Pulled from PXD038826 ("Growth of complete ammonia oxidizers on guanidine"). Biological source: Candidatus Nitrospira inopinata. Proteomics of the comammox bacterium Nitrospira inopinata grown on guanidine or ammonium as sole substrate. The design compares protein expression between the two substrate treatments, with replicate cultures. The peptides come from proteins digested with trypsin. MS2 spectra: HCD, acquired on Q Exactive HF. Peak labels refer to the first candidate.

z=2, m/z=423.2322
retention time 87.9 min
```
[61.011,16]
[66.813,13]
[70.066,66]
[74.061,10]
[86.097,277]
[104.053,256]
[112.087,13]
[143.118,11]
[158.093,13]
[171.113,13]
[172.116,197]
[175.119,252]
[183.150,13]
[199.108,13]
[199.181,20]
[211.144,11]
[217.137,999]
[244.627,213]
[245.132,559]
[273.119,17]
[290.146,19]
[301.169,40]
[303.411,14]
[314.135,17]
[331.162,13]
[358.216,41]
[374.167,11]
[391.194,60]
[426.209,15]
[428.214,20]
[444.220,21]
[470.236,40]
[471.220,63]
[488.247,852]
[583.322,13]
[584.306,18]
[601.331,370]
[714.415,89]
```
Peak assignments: 175.119 y1 | 290.146 y2 | 391.194 y3 | 488.247 y4 | 244.627 y4^2 | 601.331 y5 | 301.169 y5^2 | 714.415 y6 | 245.132 b2 | 358.216 b3 | 158.093 y1-NH3 | 273.119 y2-NH3 | 374.167 y3-NH3 | 470.236 y4-H2O | 471.220 y4-NH3 | 583.322 y5-H2O | 584.306 y5-NH3 | 217.137 a2 | 171.113 int(PT-CO) | 183.150 int(LP-CO) | 199.108 int(PT) | 211.144 int(LP) | 314.135 int(PTD) | 70.066 immonium P | 74.061 immonium T | 86.097 immonium L/I | 104.053 immonium M | 112.087 immonium R-NH3
Potential peptides:
* MLLPTDR (confidence 99%)
Modifications: none; Theoretical neutral mass: 844.4477 Da; Error: +2.6 ppm; Matched intensity: 93%; Cleavages seen: 6 of 6; Source protein: Short chain amide porin (NITINOP_2921, A0A0S4KUZ2); Location: 153-159; Protein's organism: Candidatus Nitrospira; Observed mass: 844.450 Da; Stretches of unproven order: none